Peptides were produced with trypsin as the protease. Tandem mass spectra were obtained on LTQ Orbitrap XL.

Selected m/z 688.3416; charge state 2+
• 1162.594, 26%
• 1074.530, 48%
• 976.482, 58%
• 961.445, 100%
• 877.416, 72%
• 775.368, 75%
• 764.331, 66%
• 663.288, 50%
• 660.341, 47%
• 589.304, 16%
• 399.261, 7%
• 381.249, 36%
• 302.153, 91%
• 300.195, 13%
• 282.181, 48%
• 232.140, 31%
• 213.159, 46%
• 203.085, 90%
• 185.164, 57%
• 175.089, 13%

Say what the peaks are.
175.09 [a2]; 185.16 [VL-CO internal]; 203.09 [b2]; 213.16 [VL internal]; 232.14 [y2]; 302.15 [b3]; 589.30 [y6]; 660.34 [y7]; 775.37 [y8]; 961.45 [y9]; 1074.53 [y10]

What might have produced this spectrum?
MAVLWDAGVNSGR
Confidence: near certain

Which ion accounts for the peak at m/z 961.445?
Ion y9 is the peak at m/z 961.445: the last 9 residues (WDAGVNSGR), charge 1+.

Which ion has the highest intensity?
Peak m/z 961.445 -> y9: the last 9 residues (WDAGVNSGR), charge 1+.

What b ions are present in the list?
b2 and b3.

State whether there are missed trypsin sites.
Count: 0.